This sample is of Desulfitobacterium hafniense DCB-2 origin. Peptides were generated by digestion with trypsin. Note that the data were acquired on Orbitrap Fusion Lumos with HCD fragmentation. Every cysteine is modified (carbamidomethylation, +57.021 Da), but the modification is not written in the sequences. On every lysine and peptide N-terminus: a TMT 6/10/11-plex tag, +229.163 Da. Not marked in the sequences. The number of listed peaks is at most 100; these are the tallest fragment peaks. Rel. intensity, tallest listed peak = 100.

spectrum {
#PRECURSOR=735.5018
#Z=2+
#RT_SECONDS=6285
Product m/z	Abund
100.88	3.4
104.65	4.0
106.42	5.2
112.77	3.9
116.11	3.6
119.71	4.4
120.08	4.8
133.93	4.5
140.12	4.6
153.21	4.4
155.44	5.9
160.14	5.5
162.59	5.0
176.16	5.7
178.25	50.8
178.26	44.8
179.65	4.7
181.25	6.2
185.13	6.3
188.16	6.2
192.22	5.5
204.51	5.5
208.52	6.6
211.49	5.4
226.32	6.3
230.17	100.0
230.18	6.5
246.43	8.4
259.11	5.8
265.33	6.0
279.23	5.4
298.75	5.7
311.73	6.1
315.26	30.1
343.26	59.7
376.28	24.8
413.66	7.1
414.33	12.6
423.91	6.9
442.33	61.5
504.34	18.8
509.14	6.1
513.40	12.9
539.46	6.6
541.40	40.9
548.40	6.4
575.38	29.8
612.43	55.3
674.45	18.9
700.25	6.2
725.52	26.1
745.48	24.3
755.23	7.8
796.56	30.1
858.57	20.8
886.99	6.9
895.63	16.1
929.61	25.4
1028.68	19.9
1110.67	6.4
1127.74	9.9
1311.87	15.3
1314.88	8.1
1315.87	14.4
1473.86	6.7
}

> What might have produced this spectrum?
LVVALAVAQK - 99%

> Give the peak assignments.
230.17 -> cleaved tag; 442.33 -> b2; 343.26 -> b1; 612.43 -> b4; 541.40 -> b3; 796.56 -> b6; 315.26 -> a1; 575.38 -> y3; 725.52 -> b5; 929.61 -> y7; 376.28 -> y1; 745.48 -> y5; 858.57 -> y6; 1028.68 -> y8; 674.45 -> y4; 504.34 -> y2; 895.63 -> b7; 513.40 -> a3; 414.33 -> a2; 1127.74 -> y9; 185.13 -> int(AL)

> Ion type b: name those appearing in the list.
b1, b2, b3, b4, b5, b6 and b7.

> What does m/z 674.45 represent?
m/z 674.45 = y4; the last 4 residues (VAQK), charge 1+.